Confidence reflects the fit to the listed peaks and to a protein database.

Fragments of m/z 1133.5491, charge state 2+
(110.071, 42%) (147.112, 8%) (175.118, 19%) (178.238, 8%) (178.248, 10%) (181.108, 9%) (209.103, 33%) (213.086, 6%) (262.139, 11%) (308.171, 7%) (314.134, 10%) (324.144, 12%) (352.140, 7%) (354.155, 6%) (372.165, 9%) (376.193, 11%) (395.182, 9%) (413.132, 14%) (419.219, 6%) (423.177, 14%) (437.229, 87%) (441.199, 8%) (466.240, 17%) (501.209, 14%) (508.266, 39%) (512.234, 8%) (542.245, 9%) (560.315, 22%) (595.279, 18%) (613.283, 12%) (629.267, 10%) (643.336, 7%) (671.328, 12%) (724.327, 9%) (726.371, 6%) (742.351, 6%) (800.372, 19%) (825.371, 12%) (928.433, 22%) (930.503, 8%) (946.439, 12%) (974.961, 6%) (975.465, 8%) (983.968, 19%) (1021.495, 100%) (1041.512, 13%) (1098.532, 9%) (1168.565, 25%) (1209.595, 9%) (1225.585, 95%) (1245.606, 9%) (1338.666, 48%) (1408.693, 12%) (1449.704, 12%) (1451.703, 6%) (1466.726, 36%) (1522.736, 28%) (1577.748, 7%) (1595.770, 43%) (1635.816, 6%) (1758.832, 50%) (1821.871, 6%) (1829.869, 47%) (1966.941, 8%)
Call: IWHAYEQLGFPVTEEQYR (very strong)
PTMs: none
Formula: C106H148N26O30
Calculated mass: 2265.0855 Da
Matched intensity: 77%
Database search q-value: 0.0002
Residues the ladder does not order: I1-W2, P11-V12, Q16-Y17
Labelled peaks: 175.12 is y_1 +R, 466.24 is y_3 +QY, 595.28 is y_4 +E, 724.33 is y_5 +E, 825.37 is y_6 +T, 1021.50 is y_8 +PV, 1168.57 is y_9 +F, 1225.59 is y_10 +G, 1338.67 is y_11 +L, 1466.73 is y_12 +Q, 1595.77 is y_13 +E, 1758.83 is y_14 +Y, 1829.87 is y_15 +A, 1966.94 is y_16 +H, 983.97 is y_16(2+), 437.23 is b_3 +IWH, 508.27 is b_4 +A, 671.33 is b_5 +Y, 800.37 is b_6 +E, 928.43 is b_7 +Q, 1041.51 is b_8 +L, 1098.53 is b_9 +G, 1245.61 is b_10 +F, 1449.70 is y_12-17, 1577.75 is y_13-18, 974.96 is y_16-18(2+), 419.22 is b_3-18, 643.34 is a_5, 181.11 is int. HA-28, 209.10 is int. HA, 324.14 is int. WH, 372.17 is int. HAY, 395.18 is int. WHA, 501.21 is int. HAYE, 110.07 is imm. H, 975.47 is y_16-18(2+)+i

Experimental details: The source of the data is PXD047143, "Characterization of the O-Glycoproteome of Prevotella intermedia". Sample: Prevotella intermedia ATCC 25611 = DSM 20706. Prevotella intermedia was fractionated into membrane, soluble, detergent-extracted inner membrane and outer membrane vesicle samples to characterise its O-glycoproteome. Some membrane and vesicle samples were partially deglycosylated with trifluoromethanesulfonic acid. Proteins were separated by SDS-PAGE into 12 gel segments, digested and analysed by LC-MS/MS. Experimental condition: strain: ATCC 25611. Proteolysis was carried out with trypsin. Instrument used: Orbitrap Fusion Lumos. Fragmentation used: HCD.